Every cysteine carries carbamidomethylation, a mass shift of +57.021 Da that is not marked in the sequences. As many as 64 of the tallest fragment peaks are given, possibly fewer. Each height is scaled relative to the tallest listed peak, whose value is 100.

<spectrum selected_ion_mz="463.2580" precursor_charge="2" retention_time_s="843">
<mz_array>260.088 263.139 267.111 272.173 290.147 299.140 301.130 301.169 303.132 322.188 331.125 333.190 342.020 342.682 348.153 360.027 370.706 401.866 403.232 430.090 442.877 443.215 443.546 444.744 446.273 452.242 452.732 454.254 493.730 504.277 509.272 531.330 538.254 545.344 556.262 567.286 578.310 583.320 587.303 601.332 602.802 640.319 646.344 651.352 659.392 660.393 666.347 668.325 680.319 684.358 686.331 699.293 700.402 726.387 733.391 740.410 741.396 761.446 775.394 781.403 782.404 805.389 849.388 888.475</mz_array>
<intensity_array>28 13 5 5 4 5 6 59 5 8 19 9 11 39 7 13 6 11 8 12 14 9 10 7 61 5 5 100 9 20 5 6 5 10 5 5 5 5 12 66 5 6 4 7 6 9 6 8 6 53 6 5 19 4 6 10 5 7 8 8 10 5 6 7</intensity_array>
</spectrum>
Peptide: QPVPTLDR, probability 99%
Mods: none | Formula: C40H68N12O13 | Monoisotopic mass: 924.5029 Da | Error: -1.5 ppm | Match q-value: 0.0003 | Precursor neutral mass: 924.501 Da
Peaks accounted for: 290.147 = y2, 301.169 = y5^2+, 403.232 = y3, 454.254 = precursor-H2O^2+, 504.277 = y4, 583.320 = y5-H2O, 601.332 = y5, 700.402 = y6, 733.391 = b7-H2O

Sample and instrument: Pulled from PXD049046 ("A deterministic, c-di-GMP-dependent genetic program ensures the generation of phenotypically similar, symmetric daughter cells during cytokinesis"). Taxonomy: Myxococcus xanthus. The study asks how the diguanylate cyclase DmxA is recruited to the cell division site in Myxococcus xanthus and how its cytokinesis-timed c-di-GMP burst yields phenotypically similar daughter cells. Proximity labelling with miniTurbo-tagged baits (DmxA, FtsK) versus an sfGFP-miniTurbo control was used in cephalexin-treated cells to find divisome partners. Conditions of this sample: material: cells; treatment: biotin 100 µM and cephalexin 35 µg/ml; time: 4 h; medium: 1% CTT liquid medium; extract: streptavidin enrichment of biotinylated proteins, on-bead tryptic digest. Cleaved with trypsin. Instrument used: Orbitrap Exploris 480. Fragmentation used: HCD.